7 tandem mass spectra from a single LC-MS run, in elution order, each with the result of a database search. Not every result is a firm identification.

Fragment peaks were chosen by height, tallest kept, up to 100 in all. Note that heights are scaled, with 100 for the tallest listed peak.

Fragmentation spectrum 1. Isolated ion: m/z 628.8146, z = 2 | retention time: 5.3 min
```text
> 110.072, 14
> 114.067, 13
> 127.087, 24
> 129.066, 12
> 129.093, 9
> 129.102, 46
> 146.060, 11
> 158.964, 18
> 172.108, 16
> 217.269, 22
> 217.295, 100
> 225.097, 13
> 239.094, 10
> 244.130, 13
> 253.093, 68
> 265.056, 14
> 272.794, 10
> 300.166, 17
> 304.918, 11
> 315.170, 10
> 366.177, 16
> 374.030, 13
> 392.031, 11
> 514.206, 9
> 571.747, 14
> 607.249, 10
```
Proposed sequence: unassigned

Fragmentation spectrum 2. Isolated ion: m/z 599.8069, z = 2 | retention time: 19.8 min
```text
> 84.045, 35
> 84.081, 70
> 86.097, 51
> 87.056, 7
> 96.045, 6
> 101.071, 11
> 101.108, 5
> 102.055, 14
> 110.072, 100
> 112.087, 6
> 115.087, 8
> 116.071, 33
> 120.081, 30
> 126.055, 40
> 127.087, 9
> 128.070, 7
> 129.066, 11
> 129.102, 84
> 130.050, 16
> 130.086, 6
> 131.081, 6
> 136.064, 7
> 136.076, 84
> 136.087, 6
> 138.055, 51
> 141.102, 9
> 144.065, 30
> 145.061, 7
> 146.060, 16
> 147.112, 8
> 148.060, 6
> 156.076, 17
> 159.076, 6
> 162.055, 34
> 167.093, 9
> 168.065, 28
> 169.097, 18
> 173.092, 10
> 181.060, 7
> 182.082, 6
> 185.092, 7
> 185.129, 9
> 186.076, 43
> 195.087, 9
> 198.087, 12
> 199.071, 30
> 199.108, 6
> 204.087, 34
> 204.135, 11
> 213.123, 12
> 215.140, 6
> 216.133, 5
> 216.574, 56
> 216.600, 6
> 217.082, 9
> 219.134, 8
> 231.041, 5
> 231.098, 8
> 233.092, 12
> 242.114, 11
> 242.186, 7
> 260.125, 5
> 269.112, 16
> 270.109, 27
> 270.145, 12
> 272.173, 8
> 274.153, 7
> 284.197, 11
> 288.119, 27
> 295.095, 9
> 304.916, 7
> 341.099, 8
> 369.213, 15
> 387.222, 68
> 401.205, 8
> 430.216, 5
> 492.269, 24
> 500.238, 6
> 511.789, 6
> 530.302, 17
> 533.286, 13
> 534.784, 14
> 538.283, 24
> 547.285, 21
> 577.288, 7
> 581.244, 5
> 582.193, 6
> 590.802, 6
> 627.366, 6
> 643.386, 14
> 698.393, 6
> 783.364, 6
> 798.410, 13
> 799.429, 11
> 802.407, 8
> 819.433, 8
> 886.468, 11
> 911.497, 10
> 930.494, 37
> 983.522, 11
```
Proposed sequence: (ac)-SSAIARSSKYS
P(correct): 0.90
Could also be: none found
Mods: acetylation on the N-terminus | Molecular formula: C50H83N15O19 | Monoisotopic mass: 1197.5990 Da
Peak labels:
mz,ion
269.112,y2
798.410,y7
911.497,y8
130.050,b1
217.082,b2
288.119,b3
401.205,b4
802.407,b8
930.494,b9
547.285,b10 2+
199.071,b2-H2O
270.109,b3-H2O
538.283,b10-H2O 2+
102.055,a1
260.125,a3
590.802,precursor-H2O 2+
84.081,Imm-K-NH3
86.097,Imm-L/I
101.108,Imm-K
112.087,Imm-R-NH3
136.076,Imm-Y

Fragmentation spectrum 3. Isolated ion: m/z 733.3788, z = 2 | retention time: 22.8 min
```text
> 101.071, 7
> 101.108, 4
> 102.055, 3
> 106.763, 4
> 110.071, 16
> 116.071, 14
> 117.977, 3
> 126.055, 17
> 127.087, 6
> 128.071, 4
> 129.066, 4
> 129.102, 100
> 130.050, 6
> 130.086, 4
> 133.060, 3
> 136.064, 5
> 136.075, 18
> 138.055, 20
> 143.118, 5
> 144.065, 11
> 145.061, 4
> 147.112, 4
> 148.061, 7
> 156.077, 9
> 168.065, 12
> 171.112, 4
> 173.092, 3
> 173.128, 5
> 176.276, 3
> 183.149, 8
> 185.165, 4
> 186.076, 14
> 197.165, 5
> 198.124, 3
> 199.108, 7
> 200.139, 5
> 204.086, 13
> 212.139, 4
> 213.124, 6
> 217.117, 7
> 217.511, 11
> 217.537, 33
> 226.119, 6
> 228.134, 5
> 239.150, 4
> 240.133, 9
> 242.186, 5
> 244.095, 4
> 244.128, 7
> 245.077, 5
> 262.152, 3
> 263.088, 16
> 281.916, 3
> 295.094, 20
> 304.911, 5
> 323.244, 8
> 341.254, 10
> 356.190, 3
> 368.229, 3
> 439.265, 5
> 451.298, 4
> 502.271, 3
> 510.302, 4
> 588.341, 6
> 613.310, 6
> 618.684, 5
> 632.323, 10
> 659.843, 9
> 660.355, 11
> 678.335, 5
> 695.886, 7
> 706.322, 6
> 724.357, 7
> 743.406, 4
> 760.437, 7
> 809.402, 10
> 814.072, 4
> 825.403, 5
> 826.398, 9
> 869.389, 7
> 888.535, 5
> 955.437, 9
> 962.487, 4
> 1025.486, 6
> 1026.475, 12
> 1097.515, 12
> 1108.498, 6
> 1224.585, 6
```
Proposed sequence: KLVQQYKDSLDE
P(correct): 0.95
Could also be: none found
Mods: none | Molecular formula: C64H104N16O23 | Monoisotopic mass: 1464.7460 Da
Peak labels:
mz,ion
148.061,y1
263.088,y2
706.322,y6
869.389,y7
1224.585,y10
242.186,b2
341.254,b3
760.437,b6
888.535,b7
130.050,y1-H2O
245.077,y2-H2O
323.244,b3-H2O
451.298,b4-H2O
743.406,b6-NH3
101.108,a1
101.071,Imm-Q
102.055,Imm-E
136.075,Imm-Y

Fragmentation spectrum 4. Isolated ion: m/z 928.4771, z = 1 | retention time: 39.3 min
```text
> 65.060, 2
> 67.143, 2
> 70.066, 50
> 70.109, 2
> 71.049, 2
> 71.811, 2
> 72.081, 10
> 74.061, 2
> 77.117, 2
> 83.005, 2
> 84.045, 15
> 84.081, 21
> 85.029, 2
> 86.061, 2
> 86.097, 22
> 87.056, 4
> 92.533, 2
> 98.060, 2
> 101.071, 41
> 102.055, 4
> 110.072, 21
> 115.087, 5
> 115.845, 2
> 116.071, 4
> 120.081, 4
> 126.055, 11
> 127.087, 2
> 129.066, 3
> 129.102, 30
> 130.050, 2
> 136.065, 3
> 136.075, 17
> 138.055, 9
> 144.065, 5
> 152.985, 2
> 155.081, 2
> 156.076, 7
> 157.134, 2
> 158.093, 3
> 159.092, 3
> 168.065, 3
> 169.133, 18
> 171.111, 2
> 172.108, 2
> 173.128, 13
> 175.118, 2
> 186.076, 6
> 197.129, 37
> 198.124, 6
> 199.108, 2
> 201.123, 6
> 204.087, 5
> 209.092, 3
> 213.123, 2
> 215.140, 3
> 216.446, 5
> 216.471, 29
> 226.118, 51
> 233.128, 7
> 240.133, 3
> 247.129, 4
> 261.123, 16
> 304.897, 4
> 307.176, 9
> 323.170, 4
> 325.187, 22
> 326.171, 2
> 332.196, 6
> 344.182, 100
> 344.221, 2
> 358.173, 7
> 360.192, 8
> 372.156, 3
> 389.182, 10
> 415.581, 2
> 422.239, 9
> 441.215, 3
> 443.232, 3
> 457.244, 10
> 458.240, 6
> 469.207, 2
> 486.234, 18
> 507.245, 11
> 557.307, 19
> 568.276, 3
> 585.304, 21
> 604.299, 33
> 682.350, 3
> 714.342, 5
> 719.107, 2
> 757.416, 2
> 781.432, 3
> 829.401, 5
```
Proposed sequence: VPQPYPVE
P(correct): 0.98
Could also be: none found
Mods: none | Molecular formula: C44H65N9O13 | Monoisotopic mass: 927.4702 Da
Peak labels:
mz,ion
247.129,y2
344.182,y3
507.245,y4
604.299,y5
197.129,b2
325.187,b3
422.239,b4
585.304,b5
682.350,b6
781.432,b7
130.050,y1-H2O
326.171,y3-H2O
714.342,y6-H2O
568.276,b5-NH3
169.133,a2
557.307,a5
323.170,PQP internal
358.173,PYP internal
360.192,YPV internal
389.182,QPY internal
457.244,PYPV internal
486.234,PQPY internal
70.066,Imm-P
72.081,Imm-V
84.045,Imm-E-H2O
101.071,Imm-Q
102.055,Imm-E
136.075,Imm-Y

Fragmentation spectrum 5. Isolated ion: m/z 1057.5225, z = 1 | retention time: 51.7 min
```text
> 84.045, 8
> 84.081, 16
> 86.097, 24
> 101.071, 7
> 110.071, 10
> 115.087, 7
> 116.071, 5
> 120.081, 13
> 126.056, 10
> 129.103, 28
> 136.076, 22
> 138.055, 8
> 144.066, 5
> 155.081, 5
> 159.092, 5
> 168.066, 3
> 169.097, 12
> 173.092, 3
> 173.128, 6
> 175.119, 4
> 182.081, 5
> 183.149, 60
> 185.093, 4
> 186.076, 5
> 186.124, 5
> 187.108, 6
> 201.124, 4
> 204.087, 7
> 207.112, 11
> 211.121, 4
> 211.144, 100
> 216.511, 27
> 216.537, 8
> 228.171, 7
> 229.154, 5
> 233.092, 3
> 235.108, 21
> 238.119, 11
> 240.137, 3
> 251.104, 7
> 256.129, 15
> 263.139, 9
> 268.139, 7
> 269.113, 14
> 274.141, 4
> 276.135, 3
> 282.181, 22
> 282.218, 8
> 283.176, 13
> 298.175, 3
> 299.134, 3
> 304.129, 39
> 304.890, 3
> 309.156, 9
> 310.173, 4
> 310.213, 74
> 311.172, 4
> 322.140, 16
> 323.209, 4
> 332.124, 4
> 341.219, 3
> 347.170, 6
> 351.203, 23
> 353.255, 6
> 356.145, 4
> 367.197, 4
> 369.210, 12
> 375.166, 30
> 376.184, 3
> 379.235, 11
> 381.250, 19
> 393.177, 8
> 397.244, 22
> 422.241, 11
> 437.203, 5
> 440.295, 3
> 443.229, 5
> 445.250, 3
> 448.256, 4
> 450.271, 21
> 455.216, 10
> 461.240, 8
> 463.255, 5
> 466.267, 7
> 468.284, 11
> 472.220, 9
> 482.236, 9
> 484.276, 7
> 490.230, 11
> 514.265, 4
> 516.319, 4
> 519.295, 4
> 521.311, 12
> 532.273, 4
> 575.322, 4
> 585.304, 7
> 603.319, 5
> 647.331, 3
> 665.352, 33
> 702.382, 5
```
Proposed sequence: AYSAPIVSSY
P(correct): 0.99
Could also be: none found
Mods: none | Molecular formula: C49H72N10O16 | Monoisotopic mass: 1056.5128 Da
Peak labels:
mz,ion
182.081,y1
269.113,y2
356.145,y3
455.216,y4
665.352,y6
235.108,b2
322.140,b3
393.177,b4
490.230,b5
603.319,b6
702.382,b7
251.104,y2-H2O
437.203,y4-H2O
472.220,b5-H2O
585.304,b6-H2O
207.112,a2
575.322,a6
86.097,Imm-L/I
136.076,Imm-Y

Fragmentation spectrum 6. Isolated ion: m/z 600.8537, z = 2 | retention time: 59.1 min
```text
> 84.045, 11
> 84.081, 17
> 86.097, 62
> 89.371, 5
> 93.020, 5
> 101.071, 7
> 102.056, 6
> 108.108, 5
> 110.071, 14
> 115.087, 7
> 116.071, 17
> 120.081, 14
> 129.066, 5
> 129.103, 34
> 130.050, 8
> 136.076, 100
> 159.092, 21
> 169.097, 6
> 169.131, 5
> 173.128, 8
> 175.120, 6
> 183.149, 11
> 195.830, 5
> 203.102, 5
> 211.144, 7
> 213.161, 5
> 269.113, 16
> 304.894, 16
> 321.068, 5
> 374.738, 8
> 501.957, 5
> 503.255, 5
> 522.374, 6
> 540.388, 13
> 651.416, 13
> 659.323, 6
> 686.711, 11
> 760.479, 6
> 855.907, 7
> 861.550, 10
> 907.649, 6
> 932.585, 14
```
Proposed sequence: KPGLLAAPLAYS
P(correct): 0.85
Could also be: none found
Mods: none | Molecular formula: C57H93N13O15 | Monoisotopic mass: 1199.6914 Da
Peak labels:
mz,ion
269.113,y2
651.416,b7
374.738,b8 2+
861.550,b9
932.585,b10
169.097,AP internal
183.149,PL-CO internal
211.144,PL internal
84.081,Imm-K-NH3
86.097,Imm-L/I
136.076,Imm-Y

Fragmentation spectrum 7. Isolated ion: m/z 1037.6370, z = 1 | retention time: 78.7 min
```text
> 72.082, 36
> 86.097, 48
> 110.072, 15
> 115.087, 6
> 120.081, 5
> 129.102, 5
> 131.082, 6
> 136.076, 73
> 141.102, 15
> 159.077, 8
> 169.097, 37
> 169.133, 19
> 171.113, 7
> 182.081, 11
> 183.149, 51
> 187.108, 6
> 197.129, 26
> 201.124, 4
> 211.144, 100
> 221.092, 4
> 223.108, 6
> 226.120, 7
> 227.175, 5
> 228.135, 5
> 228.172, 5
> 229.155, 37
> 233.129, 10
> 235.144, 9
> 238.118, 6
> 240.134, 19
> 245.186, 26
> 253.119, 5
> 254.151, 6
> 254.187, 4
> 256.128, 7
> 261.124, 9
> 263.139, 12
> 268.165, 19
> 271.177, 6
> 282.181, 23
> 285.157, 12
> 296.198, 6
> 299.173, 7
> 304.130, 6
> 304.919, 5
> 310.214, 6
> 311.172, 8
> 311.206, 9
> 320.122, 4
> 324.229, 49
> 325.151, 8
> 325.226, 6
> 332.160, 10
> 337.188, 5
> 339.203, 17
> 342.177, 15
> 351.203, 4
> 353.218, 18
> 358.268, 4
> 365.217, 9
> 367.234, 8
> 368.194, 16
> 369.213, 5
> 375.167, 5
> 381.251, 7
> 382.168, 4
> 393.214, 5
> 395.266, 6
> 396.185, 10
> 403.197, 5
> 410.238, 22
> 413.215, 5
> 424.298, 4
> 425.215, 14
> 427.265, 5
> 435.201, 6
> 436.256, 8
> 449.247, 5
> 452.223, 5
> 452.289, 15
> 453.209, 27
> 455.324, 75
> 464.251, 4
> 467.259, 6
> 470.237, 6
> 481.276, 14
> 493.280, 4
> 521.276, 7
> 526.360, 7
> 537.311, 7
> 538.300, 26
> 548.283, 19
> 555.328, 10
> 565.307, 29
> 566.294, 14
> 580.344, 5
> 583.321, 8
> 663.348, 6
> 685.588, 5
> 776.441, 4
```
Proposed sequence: PAIGAAVVGGLI
P(correct): 0.90
Could also be: none found
Mods: none | Molecular formula: C48H84N12O13 | Monoisotopic mass: 1036.6281 Da
Peak labels:
mz,ion
245.186,y2
169.097,b2
282.181,b3
339.203,b4
410.238,b5
481.276,b6
580.344,b7
227.175,y2-H2O
141.102,a2
254.187,a3
311.206,a4
72.082,Imm-V
86.097,Imm-L/I
Likely also present: GLNGLGAPLLL [z=1] - b2 171.113, b3 285.157, b4 342.177, y3 358.268, y4 455.324, y5 526.360, b7 583.321

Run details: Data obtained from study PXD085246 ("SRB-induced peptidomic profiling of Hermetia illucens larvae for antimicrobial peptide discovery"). Sample source (organism): Hermetia illucens. The study looks for antimicrobial peptides that black soldier fly larvae make when challenged with the sulfate-reducing bacterium Desulfovibrio vulgaris. Fifth-instar larvae injected with D. vulgaris were compared with untreated control larvae by peptidomics, and upregulated peptides were screened as antimicrobial candidates. Sample conditions: material: whole larvae; time: fifth-instar larvae, 24 h after challenge; treatment: untreated control; extract: 8 M urea lysate, ultrafiltration filtrate (peptides). The peptides were measured without protease digestion. Run on Q Exactive HF-X, fragmented with HCD.